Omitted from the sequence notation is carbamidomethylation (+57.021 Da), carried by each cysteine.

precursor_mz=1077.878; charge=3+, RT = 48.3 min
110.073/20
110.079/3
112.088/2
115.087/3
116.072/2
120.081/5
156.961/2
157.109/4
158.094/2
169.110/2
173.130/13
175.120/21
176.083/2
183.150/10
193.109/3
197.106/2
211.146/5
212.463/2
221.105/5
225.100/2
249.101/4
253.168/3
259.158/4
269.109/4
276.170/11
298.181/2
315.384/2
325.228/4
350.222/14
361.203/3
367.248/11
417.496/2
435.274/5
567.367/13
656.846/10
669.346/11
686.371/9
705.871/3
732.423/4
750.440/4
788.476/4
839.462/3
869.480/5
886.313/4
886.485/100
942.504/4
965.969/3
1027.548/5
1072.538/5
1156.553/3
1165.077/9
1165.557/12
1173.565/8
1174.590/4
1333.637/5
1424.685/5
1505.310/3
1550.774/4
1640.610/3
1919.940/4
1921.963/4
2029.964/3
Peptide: SIPLRGFDQQMSSMVIEHMASHGTRFLR
How sure: probable
Formula: C139H223N43O40S3 | Calculated mass: 3230.5900 Da | Source protein: Thioredoxin reductase 2, mitochondrial (TXNRD2, Q9NNW7) | Location: 250-277 | Measured neutral mass: 3230.612 Da
Fragment ions:
110.073/20 imm(H)
110.079/3 none
112.088/2 imm(R-NH3)
115.087/3 none
116.072/2 none
120.081/5 imm(F)
156.961/2 none
157.109/4 y1-H2O
158.094/2 y1-NH3
169.110/2 none
173.130/13 a2
175.120/21 y1
176.083/2 none
183.150/10 int(IP-CO)
193.109/3 none
197.106/2 int(SH-CO)
211.146/5 int(IP)
212.463/2 none
221.105/5 none
225.100/2 int(SH)
249.101/4 none
253.168/3 none
259.158/4 none
269.109/4 int(HM)
276.170/11 none
298.181/2 b3
315.384/2 none
325.228/4 none
350.222/14 none
361.203/3 int(RGF)
367.248/11 int(PLR)
417.496/2 none
435.274/5 y3
567.367/13 b5
656.846/10 y11²⁺
669.346/11 none
686.371/9 int(PLRGFD)
705.871/3 none
732.423/4 y6-NH3
750.440/4 none
788.476/4 none
839.462/3 none
869.480/5 y7-NH3
886.313/4 none
886.485/100 b8
942.504/4 none
965.969/3 none
1027.548/5 y9-NH3
1072.538/5 none
1156.553/3 none
1165.077/9 y20-NH3²⁺
1165.557/12 none
1173.565/8 b21²⁺
1174.590/4 none
1333.637/5 none
1424.685/5 y12-NH3
1505.310/3 none
1550.774/4 none
1640.610/3 none
1919.940/4 b17
1921.963/4 none
2029.964/3 none

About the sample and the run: The sample material stems from Homo sapiens. Peptides were generated by digestion with trypsin. Ions fragmented via HCD.